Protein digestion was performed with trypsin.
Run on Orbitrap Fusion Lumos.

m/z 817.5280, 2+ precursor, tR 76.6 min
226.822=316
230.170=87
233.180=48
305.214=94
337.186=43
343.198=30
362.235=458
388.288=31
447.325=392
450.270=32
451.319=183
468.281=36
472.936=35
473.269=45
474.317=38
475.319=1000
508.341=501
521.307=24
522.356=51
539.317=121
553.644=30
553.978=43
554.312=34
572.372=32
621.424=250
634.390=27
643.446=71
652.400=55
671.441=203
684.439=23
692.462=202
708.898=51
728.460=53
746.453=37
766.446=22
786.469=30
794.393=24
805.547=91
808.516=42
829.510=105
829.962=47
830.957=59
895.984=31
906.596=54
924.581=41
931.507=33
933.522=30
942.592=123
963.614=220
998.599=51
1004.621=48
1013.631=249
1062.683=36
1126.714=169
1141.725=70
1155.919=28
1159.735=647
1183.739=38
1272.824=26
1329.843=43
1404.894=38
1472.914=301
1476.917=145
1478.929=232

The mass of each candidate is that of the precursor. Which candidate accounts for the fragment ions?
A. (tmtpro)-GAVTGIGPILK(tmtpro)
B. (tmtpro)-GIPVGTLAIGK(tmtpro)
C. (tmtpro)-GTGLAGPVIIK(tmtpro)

It's B: (tmtpro)-GIPVGTLAIGK(tmtpro). The number of matched b and y ions is 4 for A, 20 for B and 4 for C.

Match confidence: almost certain
Marked peaks:
tag ion	305.214
int(GTLA)	343.198
b1	362.235
a2	447.325
y1	451.319
int(PVGTL)	468.281
b2	475.319
y2	508.341
int(PVGTLA)	539.317
b3	572.372
y3	621.424
a4	643.446
b4	671.441
y4	692.462
b5	728.460
y5	805.547
parent-H2O++	808.516
b6	829.510
y6	906.596
b7-H2O	924.581
b7	942.592
y7	963.614
b8	1013.631
y8	1062.683
b9	1126.714
y9-H2O	1141.725
y9	1159.735
b10	1183.739
y10	1272.824